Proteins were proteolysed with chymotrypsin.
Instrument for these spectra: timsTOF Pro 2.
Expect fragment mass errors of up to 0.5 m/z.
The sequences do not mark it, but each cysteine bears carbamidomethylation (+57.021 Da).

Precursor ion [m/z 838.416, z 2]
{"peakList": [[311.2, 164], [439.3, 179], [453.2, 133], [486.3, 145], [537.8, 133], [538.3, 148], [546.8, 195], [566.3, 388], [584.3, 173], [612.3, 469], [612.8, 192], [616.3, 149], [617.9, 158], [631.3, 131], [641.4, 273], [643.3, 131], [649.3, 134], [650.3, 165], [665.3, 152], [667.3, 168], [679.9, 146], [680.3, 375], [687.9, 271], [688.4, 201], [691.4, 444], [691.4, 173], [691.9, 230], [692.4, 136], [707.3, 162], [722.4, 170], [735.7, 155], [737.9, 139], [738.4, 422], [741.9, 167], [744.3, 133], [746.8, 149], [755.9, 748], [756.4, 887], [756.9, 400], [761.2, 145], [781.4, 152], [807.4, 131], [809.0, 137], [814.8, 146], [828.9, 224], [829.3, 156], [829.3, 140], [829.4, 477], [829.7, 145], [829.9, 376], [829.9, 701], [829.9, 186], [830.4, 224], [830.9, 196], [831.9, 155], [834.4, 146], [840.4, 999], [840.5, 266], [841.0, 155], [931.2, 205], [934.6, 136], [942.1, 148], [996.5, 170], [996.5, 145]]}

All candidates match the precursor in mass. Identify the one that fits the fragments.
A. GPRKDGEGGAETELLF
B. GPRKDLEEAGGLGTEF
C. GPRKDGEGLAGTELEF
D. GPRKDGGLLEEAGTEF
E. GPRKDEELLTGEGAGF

The answer is B, GPRKDLEEAGGLGTEF.

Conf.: very strong, 99%
Annotated peaks: 755.9: b15^2+ | 829.4: precursor-H2O^2+ | 612.3: b12^2+ | 691.4: b14^2+ | 566.3: y5 | 680.3: y7 | 439.3: b4 | 996.5: b9 | 667.3: b6 | 650.3: b6-NH3 | 311.2: b3 | 649.3: b6-H2O | 453.2: y4